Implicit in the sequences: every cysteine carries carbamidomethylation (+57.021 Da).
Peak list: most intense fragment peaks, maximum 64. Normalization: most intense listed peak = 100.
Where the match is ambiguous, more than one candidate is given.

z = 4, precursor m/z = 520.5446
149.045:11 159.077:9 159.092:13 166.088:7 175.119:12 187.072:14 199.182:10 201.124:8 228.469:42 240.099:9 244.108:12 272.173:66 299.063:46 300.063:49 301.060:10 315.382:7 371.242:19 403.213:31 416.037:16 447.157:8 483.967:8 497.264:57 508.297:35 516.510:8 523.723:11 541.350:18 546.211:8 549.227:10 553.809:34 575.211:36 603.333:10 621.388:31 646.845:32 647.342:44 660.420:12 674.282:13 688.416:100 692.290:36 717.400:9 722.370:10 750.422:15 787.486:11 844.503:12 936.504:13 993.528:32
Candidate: AIRLSFVGELGWELHVPR - near certain
Calculated monoisotopic mass: 2078.1425 Da
Explained intensity: 61%
Cleavages seen: 13 of 17
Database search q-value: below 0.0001
Source protein: Sarcosine dehydrogenase, mitochondrial (Sardh, Q99LB7)
Position in protein: 725-742
Protein's organism: Mus musculus
Order not fixed by the main ion series: A1-S5
What each peak is: {"GE-28 internal": 159.077, "imm(W)": 159.092, "y1": 175.119, "GE internal": 187.072, "LS internal": 201.124, "GW internal": 244.108, "y2": 272.173, "y3": 371.242, "y8(2+)": 497.264, "y4": 508.297, "b5": 541.350, "y9(2+)": 553.809, "b16(3+)": 603.333, "y5": 621.388, "y11(2+)": 646.845, "y11(2+) M+1": 647.342, "a6": 660.420, "b6": 688.416, "y6": 750.422, "b7": 787.486, "b8": 844.503, "y7": 936.504, "y8": 993.528}

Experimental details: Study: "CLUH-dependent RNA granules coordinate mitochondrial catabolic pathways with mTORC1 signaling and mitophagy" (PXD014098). The biological source of the sample is Mus musculus. Peptides were produced with trypsin as the protease. Acquisition: HCD on Q Exactive.